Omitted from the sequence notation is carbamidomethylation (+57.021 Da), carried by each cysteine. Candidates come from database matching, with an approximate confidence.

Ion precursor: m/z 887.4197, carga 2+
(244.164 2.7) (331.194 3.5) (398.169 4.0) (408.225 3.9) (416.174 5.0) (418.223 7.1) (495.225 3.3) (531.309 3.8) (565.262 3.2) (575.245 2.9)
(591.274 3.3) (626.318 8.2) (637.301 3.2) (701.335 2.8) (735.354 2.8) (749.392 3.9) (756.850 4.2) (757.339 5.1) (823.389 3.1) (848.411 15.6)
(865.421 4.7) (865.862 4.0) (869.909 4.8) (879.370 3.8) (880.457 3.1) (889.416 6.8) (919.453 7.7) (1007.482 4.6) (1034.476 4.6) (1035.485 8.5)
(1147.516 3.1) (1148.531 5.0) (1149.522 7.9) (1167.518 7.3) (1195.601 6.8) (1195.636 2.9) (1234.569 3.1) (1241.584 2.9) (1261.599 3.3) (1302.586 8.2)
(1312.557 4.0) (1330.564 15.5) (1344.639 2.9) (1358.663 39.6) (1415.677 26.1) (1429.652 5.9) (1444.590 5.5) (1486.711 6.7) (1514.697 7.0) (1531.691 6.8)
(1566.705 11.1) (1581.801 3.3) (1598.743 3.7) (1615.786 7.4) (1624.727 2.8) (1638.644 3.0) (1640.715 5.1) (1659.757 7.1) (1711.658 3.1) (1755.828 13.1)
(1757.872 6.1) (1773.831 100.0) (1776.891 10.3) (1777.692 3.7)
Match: ASEAGPLNDAGMELSSPK
P(correct): 0.99
PTMs: none; Elemental formula: C73H120N20O29S; Monoisotopic mass: 1772.8251 Da; Precursor error: -0.1 ppm; Intensity explained: 51%; Cleavages seen: 12 of 17; From protein: Golgb1 protein (Golgb1, B2RWW2)
Annotation:
- 1773.831: parent
- 1358.663: y_13
- 1415.677: y_14
- 848.411: y_8
- 626.318: b_7
- 919.453: y_9
- 418.223: y_4
- 1486.711: y_15
- 1148.531: y_11
- 416.174: b_5
- 1034.476: y_10
- 398.169: b_5-H2O
- 531.309: y_5
- 1598.743: y_16-NH3
- 331.194: y_3
- 1261.599: y_12
- 495.225: b_6-H2O
- 735.354: y_15-NH3^2
- 244.164: y_2

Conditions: Derived from Mus musculus. Peptides were generated by digestion with trypsin. For these measurements the instrument was timsTOF Pro. Fragment peaks have been charge-reduced to 1+ wherever their charge could be determined.